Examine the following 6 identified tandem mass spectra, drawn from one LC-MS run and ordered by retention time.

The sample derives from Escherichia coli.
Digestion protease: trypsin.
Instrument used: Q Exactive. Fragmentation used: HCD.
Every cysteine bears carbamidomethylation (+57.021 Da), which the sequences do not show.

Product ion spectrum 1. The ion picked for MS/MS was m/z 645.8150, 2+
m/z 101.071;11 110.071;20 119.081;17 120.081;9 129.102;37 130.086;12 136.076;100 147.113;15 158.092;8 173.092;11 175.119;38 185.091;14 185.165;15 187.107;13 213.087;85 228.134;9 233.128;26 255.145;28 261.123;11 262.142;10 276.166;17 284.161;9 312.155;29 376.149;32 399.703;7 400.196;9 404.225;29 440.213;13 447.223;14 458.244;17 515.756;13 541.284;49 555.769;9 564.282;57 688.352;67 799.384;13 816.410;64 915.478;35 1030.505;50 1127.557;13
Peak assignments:
175.119 → y1
276.166 → y2
404.225 → y3
541.284 → y4
688.352 → y5
816.410 → y6
915.478 → y7
458.244 → y7^2+
1030.505 → y8
515.756 → y8^2+
1127.557 → y9
564.282 → y9^2+
261.123 → b2
376.149 → b3
158.092 → y1-17
799.384 → y6-17
399.703 → y6-18^2+
400.196 → y6-17^2+
555.769 → y9-17^2+
233.128 → a2
185.091 → int PD-28
213.087 → int PD
228.134 → int VQ
312.155 → int PDV
440.213 → int PDVQ
101.071 → Imm-Q
110.071 → Imm-H
120.081 → Imm-F
136.076 → Imm-Y
Sequences that fit:
- YPDVQFHQTR - secure
Intensity explained: 83% | Protein match: Peptide chain release factor 3 (prfC, P0A7I6) | Species: Escherichia coli

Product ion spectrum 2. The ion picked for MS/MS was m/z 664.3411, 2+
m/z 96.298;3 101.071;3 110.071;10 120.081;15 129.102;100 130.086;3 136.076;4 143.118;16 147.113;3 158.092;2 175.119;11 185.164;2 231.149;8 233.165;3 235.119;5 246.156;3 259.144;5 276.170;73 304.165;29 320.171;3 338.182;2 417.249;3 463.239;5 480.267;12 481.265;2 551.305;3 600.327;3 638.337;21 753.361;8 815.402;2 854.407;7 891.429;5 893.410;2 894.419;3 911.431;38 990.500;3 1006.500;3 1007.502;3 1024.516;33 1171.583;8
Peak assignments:
175.119 → y1
304.165 → y2
891.429 → y7
990.500 → y8
338.182 → b3
1024.516 → b9
158.092 → y1-17
320.171 → b3-18
1006.500 → b9-18
1007.502 → b9-17
101.071 → Imm-Q
110.071 → Imm-H
Sequences that fit:
- ISHVSVSQWER - probable
Intensity explained: 23% | Protein match: HTH-type transcriptional regulator DicA (dicA, P06966) | Species: Escherichia coli

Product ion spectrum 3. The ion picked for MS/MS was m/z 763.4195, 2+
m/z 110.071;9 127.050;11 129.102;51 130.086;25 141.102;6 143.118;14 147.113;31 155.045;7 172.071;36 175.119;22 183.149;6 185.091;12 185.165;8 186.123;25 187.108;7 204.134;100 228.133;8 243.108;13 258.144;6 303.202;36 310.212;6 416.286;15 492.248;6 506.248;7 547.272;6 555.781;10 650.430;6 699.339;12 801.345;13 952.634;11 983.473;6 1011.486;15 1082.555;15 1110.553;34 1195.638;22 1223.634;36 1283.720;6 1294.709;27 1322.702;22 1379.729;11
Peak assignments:
147.113 → y1
204.134 → y2
303.202 → y3
416.286 → y4
952.634 → y9
1283.720 → y12
172.071 → b2
243.108 → b3
801.345 → b8
1011.486 → b10
506.248 → b10^2+
1110.553 → b11
555.781 → b11^2+
1223.634 → b12
1322.702 → b13
1379.729 → b14
129.102 → y1-18
130.086 → y1-17
186.123 → y2-18
187.108 → y2-17
155.045 → b2-17
547.272 → b11-17^2+
1082.555 → a11
1195.638 → a12
1294.709 → a13
310.212 → int PIV
Sequences that fit:
- GNASEDARPIVLVGK - secure
Intensity explained: 82% | Protein match: Cytosol aminopeptidase (pepA, P68768) | Species: Escherichia coli

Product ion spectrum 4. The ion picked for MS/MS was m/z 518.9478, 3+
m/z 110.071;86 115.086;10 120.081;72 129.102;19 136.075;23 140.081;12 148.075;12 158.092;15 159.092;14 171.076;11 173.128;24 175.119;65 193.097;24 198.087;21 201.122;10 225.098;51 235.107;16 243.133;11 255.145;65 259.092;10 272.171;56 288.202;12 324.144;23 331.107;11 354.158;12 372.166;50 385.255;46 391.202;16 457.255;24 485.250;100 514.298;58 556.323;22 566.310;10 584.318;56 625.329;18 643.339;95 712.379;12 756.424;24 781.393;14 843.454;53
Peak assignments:
175.119 → y1
272.171 → y2
385.255 → y3
514.298 → y4
643.339 → y5
756.424 → y6
843.454 → y7
225.098 → b2
372.166 → b3
485.250 → b4
584.318 → b5
712.379 → b6
158.092 → y1-17
255.145 → y2-17
625.329 → y5-18
354.158 → b3-18
566.310 → b5-18
781.393 → b7-18
391.202 → b7-18^2+
457.255 → a4
556.323 → a5
173.128 → int SL-28
201.122 → int SL
235.107 → int SF
243.133 → int LE
259.092 → int EE
110.071 → Imm-H
120.081 → Imm-F
Sequences that fit:
- HSFLVQSLEELPR - secure
Intensity explained: 85% | Protein match: Putative acetolactate synthase isozyme 2 large subunit (ilvG, P0DP89) | Species: Escherichia coli

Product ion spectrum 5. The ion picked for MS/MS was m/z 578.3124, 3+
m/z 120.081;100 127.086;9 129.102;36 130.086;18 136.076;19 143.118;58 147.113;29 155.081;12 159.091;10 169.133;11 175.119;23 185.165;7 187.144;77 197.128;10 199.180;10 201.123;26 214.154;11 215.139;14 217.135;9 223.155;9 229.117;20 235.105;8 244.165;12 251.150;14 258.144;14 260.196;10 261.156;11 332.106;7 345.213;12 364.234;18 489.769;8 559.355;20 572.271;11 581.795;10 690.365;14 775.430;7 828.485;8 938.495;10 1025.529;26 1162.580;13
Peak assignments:
175.119 → y1
559.355 → y5
775.430 → y7
938.495 → y8
1025.529 → y9
1162.580 → y10
581.795 → y10^2+
215.139 → b2
197.128 → b2-18
187.144 → a2
258.144 → int LSG
136.076 → Imm-Y
Sequences that fit:
- TLSGIVHSYTDGLLTR - probable
Intensity explained: 33% | Protein match: Flavin prenyltransferase UbiX (ubiX, P0AG04) | Species: Escherichia coli

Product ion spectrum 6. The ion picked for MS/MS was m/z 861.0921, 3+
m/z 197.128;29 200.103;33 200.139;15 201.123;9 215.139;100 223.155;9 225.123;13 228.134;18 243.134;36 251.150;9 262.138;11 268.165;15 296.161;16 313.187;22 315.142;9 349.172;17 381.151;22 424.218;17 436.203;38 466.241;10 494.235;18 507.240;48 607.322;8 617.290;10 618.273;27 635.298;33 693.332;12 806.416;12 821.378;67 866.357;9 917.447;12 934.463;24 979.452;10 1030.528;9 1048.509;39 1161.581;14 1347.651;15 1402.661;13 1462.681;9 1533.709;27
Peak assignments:
262.138 → y2
349.172 → y3
436.203 → y4
507.240 → y5
635.298 → y6
821.378 → y7
934.463 → y8
1048.509 → y9
1161.581 → y10
1347.651 → y12
1462.681 → y13
1533.709 → y14
243.134 → b2
617.290 → y6-18
618.273 → y6-17
225.123 → b2-18
296.161 → b3-18
424.218 → b4-18
917.447 → b8-18
1030.528 → b9-18
1402.661 → b13-18
215.139 → a2
200.103 → int AQ
200.139 → int LN-28
223.155 → int HI-28
228.134 → int LN
251.150 → int HI
313.187 → int LAQ
315.142 → int WQ
381.151 → int DQH
494.235 → int IDQH
Sequences that fit:
- ELAQIDQHIADGELNLWQASSDK - secure
Intensity explained: 87% | Protein match: L-glyceraldehyde 3-phosphate reductase (gpr, Q8X529) | Species: Escherichia coli